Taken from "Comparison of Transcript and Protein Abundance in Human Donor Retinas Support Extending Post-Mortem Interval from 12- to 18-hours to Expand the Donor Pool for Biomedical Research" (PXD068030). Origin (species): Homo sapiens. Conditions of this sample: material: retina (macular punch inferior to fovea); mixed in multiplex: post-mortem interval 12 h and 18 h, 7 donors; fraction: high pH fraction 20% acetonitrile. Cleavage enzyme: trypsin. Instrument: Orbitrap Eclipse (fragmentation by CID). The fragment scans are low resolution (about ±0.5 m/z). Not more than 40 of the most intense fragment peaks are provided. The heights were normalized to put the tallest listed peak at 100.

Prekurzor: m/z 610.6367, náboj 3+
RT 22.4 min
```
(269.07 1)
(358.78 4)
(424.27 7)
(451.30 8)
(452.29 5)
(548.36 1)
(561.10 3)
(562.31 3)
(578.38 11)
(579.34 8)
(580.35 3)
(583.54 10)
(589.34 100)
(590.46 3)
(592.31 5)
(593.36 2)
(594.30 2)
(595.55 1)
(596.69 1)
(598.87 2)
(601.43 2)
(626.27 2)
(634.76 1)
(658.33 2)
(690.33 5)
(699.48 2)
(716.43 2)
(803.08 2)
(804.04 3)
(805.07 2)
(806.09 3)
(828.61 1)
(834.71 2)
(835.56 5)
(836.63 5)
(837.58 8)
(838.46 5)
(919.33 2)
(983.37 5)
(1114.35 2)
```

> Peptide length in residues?
Residues: 9.

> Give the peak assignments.
424.27 (y4^2), 451.30 (y1), 626.27 (b7^2), 983.37 (b5)

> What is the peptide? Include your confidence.
[TMTpro]-QC[Carbamidomethyl]M[Oxidation]QDMHQK[TMTpro], probability 98%

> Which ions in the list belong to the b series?
b5 and b7.